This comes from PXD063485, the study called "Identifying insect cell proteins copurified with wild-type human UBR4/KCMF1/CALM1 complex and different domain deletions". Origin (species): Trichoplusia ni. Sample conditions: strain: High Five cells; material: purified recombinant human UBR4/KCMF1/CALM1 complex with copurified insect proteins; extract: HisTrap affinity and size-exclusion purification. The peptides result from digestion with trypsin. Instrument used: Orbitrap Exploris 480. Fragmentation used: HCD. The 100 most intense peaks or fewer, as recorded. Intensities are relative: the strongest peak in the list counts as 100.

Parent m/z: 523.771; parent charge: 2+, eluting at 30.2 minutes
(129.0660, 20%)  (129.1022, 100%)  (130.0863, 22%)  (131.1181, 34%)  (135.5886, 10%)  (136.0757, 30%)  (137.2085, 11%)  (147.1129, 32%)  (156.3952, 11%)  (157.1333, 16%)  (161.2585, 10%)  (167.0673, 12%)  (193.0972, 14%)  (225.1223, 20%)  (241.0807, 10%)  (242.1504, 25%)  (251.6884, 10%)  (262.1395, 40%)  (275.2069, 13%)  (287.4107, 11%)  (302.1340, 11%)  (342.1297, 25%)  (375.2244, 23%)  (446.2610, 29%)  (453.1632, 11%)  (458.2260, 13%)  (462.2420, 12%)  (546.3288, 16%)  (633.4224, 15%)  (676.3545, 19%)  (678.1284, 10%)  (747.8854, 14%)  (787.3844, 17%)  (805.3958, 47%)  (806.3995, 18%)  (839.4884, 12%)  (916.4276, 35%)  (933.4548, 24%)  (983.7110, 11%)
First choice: IQETEAIDK
P(correct): 99%
Modified residues: none
Formula: C44H75N11O18
Monoisotopic mass: 1045.5292 Da
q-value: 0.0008
From protein: Zinc finger protein 273-like (LOC113491885, A0A7E5V9E0)
Location: 397-405
Taxon: Trichoplusia ni
Observed mass: 1045.527 Da
Matched peaks:
m/z 129.1022: y1-H2O
m/z 805.3958: y7
m/z 262.1395: y2
m/z 916.4276: y8-NH3
m/z 147.1129: y1
m/z 446.2610: y4
m/z 242.1504: b2
m/z 933.4548: y8
m/z 375.2244: y3
m/z 130.0863: y1-NH3
m/z 225.1223: b2-NH3
m/z 676.3545: y6
m/z 806.3995: y7 isotope
m/z 787.3844: y7-H2O
m/z 458.2260: y8-H2O(2+)
m/z 302.1340: int. TEA